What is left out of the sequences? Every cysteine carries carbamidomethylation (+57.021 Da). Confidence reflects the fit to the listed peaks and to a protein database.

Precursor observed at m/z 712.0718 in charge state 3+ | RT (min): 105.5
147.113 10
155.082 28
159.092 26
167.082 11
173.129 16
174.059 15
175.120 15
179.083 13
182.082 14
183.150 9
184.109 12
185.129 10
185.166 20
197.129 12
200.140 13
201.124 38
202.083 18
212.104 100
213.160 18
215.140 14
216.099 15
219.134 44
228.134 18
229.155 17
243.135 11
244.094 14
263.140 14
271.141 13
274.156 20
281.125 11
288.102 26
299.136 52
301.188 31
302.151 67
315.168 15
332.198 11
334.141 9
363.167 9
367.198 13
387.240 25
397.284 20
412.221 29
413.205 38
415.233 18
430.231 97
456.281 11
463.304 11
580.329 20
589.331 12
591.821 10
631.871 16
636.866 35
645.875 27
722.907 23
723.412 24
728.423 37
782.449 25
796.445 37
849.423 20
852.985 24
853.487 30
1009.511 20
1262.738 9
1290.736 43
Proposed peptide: VILHQHPPGPTIPGFLPNSL
P(correct): 90%
Modifications: none | Intensity explained: 52% | Cleavages seen: 9 of 19 | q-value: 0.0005 | From protein: Failed axon connections homolog (NEMVEDRAFT_v1g98829, A7RZI7) | Location: 1-20 | Measured neutral mass: 2133.194 Da | Termini: one end was not made by the enzyme
Ions assigned: 185.17 is a2 | 201.12 is y2-H2O | 213.16 is b2 | 219.13 is y2 | 281.13 is int. PNS-H2O | 299.14 is int. PNS | 302.15 is int. PGF | 315.17 is y3-H2O | 412.22 is y4-H2O | 413.21 is y4-NH3 | 415.23 is int. IPGF | 430.23 is y4 | 463.30 is b4 | 580.33 is b11-H2O²⁺ | 589.33 is b11²⁺ | 636.87 is b12-H2O²⁺ | 645.88 is b12²⁺ | 722.91 is b14²⁺ | 723.41 is b14²⁺ M+1 | 728.42 is b6 | 796.45 is b15²⁺ | 852.99 is b16²⁺ | 853.49 is b16²⁺ M+1 | 1262.74 is a12 | 1290.74 is b12

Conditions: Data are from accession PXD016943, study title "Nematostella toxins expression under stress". Species of origin: Nematostella vectensis. Proteins were subjected to digestion with trypsin. Acquisition details: instrument Q Exactive, fragmentation HCD.